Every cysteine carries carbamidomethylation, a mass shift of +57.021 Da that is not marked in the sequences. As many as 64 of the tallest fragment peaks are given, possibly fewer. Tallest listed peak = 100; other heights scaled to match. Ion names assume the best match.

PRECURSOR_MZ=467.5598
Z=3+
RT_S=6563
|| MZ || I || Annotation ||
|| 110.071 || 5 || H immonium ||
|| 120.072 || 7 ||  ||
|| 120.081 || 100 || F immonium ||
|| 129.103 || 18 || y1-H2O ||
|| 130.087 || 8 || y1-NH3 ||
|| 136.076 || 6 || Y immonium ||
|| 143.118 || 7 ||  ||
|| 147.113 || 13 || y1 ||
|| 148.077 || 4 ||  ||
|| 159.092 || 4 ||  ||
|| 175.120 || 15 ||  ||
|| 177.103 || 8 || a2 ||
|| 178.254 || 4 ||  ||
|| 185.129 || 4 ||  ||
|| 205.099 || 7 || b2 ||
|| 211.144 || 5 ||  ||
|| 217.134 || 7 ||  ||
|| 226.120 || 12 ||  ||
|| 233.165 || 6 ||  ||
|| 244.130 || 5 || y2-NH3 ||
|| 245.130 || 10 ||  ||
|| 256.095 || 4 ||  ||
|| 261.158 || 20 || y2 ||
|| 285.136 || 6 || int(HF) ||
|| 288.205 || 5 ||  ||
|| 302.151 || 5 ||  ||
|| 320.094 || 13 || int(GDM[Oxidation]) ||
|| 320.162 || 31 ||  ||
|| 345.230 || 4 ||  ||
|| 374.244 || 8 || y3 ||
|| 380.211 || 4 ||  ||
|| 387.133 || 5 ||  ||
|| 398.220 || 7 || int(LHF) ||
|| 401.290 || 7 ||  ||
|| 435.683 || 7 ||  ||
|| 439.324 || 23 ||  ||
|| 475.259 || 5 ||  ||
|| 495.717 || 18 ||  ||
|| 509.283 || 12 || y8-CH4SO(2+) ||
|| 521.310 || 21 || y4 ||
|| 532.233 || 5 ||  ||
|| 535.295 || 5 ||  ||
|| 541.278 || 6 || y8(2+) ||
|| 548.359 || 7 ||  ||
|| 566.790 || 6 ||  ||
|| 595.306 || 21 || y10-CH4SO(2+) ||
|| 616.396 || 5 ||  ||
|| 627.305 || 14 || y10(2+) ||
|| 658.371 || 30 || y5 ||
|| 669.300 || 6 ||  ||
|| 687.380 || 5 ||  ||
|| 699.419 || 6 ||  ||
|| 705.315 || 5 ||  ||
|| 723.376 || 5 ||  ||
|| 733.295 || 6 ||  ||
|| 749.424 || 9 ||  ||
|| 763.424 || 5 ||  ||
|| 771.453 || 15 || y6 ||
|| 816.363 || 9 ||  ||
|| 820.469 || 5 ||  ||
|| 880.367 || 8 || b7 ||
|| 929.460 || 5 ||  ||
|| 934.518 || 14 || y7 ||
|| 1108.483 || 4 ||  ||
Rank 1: FGDM[Oxidation]YLHFLNK (0.99)
Modified residues: oxidation on M4 | Chemical formula: C66H93N15O17S | Calculated monoisotopic mass: 1399.6595 Da | Mass error: -1.3 ppm | Intensity explained: 55% | Backbone bonds with an ion: 10 of 10 | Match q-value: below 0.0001 | From protein: T-complex protein 1 subunit theta (cct-8, Q9N358) | Position in protein: 297-307 | Taxon: Caenorhabditis elegans | Neutral mass: 1399.658 Da

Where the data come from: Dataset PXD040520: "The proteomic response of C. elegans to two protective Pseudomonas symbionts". Origin (species): Caenorhabditis elegans. Sample conditions: material: whole body; genotype: wild type; treatment: Escherichia coli OP50 (control); time: 12 h post L4 (young adult); medium: peptone-free medium plates. Enzymatic digestion was performed using trypsin. Peptides were fragmented with HCD and the spectra were recorded on Orbitrap Fusion Lumos.